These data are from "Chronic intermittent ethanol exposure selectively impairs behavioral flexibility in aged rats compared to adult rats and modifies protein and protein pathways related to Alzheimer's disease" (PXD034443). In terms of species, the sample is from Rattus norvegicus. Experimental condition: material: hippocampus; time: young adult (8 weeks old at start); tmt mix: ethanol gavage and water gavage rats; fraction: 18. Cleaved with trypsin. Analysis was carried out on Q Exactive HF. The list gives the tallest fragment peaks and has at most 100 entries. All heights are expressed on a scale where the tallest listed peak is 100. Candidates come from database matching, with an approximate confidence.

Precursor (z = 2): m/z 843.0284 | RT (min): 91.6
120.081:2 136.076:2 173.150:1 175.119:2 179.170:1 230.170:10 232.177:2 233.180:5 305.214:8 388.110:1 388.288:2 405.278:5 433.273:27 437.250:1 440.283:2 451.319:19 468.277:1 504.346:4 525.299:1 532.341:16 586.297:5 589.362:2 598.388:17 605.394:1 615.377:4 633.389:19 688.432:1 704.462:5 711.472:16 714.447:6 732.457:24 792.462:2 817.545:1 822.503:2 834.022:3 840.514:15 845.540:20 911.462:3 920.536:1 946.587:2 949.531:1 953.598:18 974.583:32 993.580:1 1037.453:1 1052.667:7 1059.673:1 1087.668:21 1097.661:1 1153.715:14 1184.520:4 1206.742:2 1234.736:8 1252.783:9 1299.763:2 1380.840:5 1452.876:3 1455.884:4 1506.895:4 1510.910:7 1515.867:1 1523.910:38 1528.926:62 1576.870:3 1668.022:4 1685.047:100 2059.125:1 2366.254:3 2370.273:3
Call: (+304.21)-QVTVLELFK(+304.21) - confident
Molecular formula: C67[13C]14H135N13[15N]4O20
Monoisotopic mass: 1684.0420 Da
Error: +0.1 ppm
Intensity explained: 69%
Backbone bonds with an ion: 8 of 8
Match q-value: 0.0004
From protein: Solute carrier family 2, facilitated glucose transporter member 3 (Slc2a3, Q07647)
Location: 254-262
Organism: Rattus norvegicus
Peak annotations: 120.081 is immonium F, 305.214 is cleaved tag, 405.278 is a1, 433.273 is b1, 451.319 is y1, 504.346 is a2, 532.341 is b2, 598.388 is y2, 605.394 is a3, 615.377 is b3-H2O, 633.389 is b3, 704.462 is a4, 711.472 is y3, 714.447 is b4-H2O, 732.457 is b4, 817.545 is a5, 822.503 is y4-H2O, 834.022 is precursor-H2O++, 840.514 is y4, 845.540 is b5, 946.587 is a6, 953.598 is y5, 974.583 is b6, 1052.667 is y6, 1059.673 is a7, 1087.668 is b7, 1153.715 is y7, 1206.742 is a8, 1234.736 is b8, 1252.783 is y8, 1685.047 is precursor